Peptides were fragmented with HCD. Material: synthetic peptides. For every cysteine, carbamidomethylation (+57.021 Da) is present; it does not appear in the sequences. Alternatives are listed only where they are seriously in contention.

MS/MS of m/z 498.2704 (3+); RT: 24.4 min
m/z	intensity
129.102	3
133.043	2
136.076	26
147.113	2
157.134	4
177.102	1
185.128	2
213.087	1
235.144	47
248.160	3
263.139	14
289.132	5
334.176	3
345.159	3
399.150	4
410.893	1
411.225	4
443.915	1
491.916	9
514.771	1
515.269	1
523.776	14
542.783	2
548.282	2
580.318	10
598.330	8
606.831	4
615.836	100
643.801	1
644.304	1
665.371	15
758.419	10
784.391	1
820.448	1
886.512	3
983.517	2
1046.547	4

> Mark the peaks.
147.11 y1 +K | 248.16 y2 +T | 411.23 y3 +Y | 548.28 y4 +H | 758.42 y6 +PL | 886.51 y7 +K | 1046.55 y8 +C | 523.78 y8^2 | 580.32 y9^2 +I | 615.84 y10^2 +A | 410.89 y10^3 | 665.37 y11^2 +V | 443.92 y11^3 | 263.14 b2 +YV | 334.18 b3 +A | 129.10 y1-H2O | 514.77 y8-H2O^2 | 606.83 y10-H2O^2 | 235.14 a2 | 157.13 int(AI-CO) | 185.13 int(AI) | 289.13 int(CK) | 345.16 int(AIC) | 133.04 C(cam) immonium | 136.08 Y immonium | 515.27 y8-H2O^2 isotope

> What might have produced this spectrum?
  YVAICKPLHYTK | confident